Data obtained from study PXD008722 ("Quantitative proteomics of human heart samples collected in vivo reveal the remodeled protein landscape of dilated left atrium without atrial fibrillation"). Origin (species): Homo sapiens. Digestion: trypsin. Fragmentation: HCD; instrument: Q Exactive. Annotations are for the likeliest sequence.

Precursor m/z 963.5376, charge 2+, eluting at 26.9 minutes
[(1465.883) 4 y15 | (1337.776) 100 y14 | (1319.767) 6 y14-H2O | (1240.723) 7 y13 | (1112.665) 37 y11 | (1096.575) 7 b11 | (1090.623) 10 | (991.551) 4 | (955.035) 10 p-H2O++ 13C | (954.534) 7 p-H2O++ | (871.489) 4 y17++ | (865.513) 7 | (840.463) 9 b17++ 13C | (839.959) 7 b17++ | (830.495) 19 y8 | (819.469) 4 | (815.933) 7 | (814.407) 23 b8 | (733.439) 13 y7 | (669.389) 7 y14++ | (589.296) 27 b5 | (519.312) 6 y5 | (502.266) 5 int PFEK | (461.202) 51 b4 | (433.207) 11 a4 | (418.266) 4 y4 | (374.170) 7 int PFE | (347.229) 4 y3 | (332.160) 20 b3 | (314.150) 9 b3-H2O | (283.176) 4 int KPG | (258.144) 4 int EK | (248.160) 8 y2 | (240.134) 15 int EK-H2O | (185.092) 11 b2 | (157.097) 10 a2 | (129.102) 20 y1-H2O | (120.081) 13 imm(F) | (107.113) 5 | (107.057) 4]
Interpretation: SPFEKPGAPGKPTITAVTK (prob. 0.99)
Modified residues: none | Calculated mass: 1925.0622 Da | Precursor error: -0.8 ppm | Matched intensity: 92% | Bonds covered: 12 of 18 | Species: Homo sapiens | Neutral mass: 1925.061 Da